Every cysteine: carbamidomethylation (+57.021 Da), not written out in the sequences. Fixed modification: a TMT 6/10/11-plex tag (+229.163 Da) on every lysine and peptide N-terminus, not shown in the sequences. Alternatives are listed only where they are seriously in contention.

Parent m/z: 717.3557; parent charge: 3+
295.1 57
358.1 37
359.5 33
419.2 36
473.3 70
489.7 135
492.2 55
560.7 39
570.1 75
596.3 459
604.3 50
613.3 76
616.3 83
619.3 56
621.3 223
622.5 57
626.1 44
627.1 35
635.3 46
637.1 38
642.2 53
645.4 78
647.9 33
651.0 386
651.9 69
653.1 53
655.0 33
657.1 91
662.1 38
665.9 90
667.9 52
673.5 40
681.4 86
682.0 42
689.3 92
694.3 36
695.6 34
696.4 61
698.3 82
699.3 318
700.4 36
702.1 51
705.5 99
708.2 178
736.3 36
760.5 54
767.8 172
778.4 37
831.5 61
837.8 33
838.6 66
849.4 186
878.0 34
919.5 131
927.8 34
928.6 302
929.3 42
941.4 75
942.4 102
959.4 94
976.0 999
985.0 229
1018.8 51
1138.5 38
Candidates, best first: {"DLYPLM[+15.9949]NVDDLYGTLY": "90%"}
Mods: oxidation on M6 | Elemental formula: C96[13C]4H149N18[15N]O31S | Mass error: -1.8 ppm | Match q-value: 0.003 | Organism: Rattus norvegicus | Neutral mass: 2149.045 Da | Cleavage: one end was not made by the enzyme | Residues whose order the peaks leave open: D1-Y3, P4-L5, N7-V8, D9-L11
Assignments:
295.1 57 y2
358.1 37 none
359.5 33 none
419.2 36 none
473.3 70 none
489.7 135 b6^2
492.2 55 none
560.7 39 none
570.1 75 none
596.3 459 b8^2
604.3 50 none
613.3 76 none
616.3 83 y5
619.3 56 none
621.3 223 b3
622.5 57 none
626.1 44 none
627.1 35 none
635.3 46 none
637.1 38 none
642.2 53 none
645.4 78 none
647.9 33 none
651.0 386 none
651.9 69 none
653.1 53 none
655.0 33 none
657.1 91 none
662.1 38 none
665.9 90 none
667.9 52 none
673.5 40 none
681.4 86 none
682.0 42 none
689.3 92 none
694.3 36 none
695.6 34 none
696.4 61 none
698.3 82 none
699.3 318 none
700.4 36 none
702.1 51 none
705.5 99 none
708.2 178 none
736.3 36 none
760.5 54 none
767.8 172 b11^2
778.4 37 none
831.5 61 b5
837.8 33 none
838.6 66 none
849.4 186 b12^2
878.0 34 b13^2
919.5 131 b14-18^2
927.8 34 none
928.6 302 b14^2
929.3 42 none
941.4 75 none
942.4 102 none
959.4 94 y8
976.0 999 b15-18^2
985.0 229 b15^2
1018.8 51 none
1138.5 38 none

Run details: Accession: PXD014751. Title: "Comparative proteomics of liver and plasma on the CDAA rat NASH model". The specimen is from Rattus norvegicus. The digesting enzyme was trypsin. The instrument was Orbitrap Fusion Lumos, and the fragmentation method was CID. Expect fragment mass errors of up to 0.5 m/z.